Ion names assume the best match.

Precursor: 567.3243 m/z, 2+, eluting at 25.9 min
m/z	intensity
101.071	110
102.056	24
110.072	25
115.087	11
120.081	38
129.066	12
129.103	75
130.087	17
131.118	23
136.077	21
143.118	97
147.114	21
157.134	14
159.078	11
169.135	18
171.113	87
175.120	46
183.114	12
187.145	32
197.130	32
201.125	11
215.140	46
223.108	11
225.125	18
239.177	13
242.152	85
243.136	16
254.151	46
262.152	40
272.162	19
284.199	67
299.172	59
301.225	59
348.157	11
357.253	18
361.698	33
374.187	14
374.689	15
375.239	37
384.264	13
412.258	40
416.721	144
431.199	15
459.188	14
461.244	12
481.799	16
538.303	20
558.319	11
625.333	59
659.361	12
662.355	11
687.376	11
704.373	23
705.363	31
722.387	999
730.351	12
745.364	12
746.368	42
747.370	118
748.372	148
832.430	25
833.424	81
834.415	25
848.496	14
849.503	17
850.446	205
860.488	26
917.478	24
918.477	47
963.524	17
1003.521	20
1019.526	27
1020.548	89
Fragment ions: y1 +R = 175.120, y2 +S = 262.152, y3 +L = 375.239, y4 +Y = 538.303, y5 +S = 625.333, y6 +P = 722.387, y6(2+) = 361.698, y7 +Q = 850.446, y8 +I = 963.524, y9 +G = 1020.548, b2 +LG = 171.113, b3 +I = 284.199, b4 +Q = 412.258, y6-18 = 704.373, y6-17 = 705.363, y7-18 = 832.430, y7-17 = 833.424, y7-18(2+) = 416.721, y9-17 = 1003.521, a2 = 143.118, a4 = 384.264, precursor-18(2+) = 558.319, internal LS-18 = 183.114, internal LS = 201.125, internal IQ = 242.152, internal GIQ = 299.172, internal PSY = 348.157, internal PSYL = 461.244, Imm-Q = 101.071, Imm-Y = 136.077
Proposed peptide: LGIQPSYLSR
Confidence in the match: 99%
Molecular formula: C51H84N14O15
Calculated monoisotopic mass: 1132.6241 Da
Mass error: +8.8 ppm
Bonds covered: 9 of 9
Protein match: histidine kinase (C3Y92_18755, A0A4P6HPX3)
Location: 35-44
Neutral mass: 1132.634 Da
Order not shown by the fragments: none

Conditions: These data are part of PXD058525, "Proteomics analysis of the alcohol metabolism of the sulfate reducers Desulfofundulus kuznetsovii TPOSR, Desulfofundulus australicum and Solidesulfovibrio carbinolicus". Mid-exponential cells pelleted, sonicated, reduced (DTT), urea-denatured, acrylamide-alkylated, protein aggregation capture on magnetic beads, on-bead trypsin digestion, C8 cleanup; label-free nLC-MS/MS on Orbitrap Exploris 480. Experimental condition: material: cells; genotype: wild type; treatment: electron donor: methanol; dose: 20 mM; medium: sulfate basal medium with cobalt and vitamin B12; time: mid-exponential phase. Proteolysis: trypsin. Data were collected with HCD fragmentation on Orbitrap Exploris 480.